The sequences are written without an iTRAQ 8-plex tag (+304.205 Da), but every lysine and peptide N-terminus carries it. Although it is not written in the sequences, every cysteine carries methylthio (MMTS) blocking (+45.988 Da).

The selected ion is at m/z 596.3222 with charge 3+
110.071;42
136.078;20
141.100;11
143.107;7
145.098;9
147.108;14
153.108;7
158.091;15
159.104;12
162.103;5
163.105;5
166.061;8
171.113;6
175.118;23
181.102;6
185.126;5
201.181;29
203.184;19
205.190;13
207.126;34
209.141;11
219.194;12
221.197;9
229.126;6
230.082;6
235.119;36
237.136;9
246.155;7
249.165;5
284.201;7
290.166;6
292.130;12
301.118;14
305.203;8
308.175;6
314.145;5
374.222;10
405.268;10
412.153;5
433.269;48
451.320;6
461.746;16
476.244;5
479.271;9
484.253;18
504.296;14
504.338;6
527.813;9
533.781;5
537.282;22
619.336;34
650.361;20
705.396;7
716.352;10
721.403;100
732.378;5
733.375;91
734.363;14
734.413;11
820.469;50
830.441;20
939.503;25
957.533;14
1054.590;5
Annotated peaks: 175.118 = y1; 246.155 = y2; 537.282 = y4; 650.361 = y5; 721.403 = y6; 820.469 = y7; 957.533 = y8; 479.271 = y8++; 1054.590 = y9; 433.269 = b1; 619.336 = b3; 733.375 = b4; 830.441 = b5; 484.253 = b6++; 533.781 = b7++; 158.091 = y1-NH3; 229.126 = y2-NH3; 716.352 = b4-NH3; 171.113 = int. VA; 207.126 = int. PH-CO; 209.141 = int. HV-CO; 235.119 = int. PH; 237.136 = int. HV; 292.130 = int. YQ; 308.175 = int. HVA; 110.071 = imm(H); 136.078 = imm(Y)
Top candidate: QADNPHVALYQAR (prob. 0.99)
Modifications: only the fixed ones; Calculated monoisotopic mass: 1785.9429 Da; Error: +1.1 ppm; Bonds covered: 10 of 12; Protein: Hypoxia up-regulated protein 1 (HYOU1, Q9Y4L1); Observed mass: 1785.945 Da

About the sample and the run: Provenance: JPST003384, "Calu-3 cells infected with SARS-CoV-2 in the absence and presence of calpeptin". organism=Homo sapiens. The enzyme used for digestion was trypsin. Data were collected on TripleTOF 5600.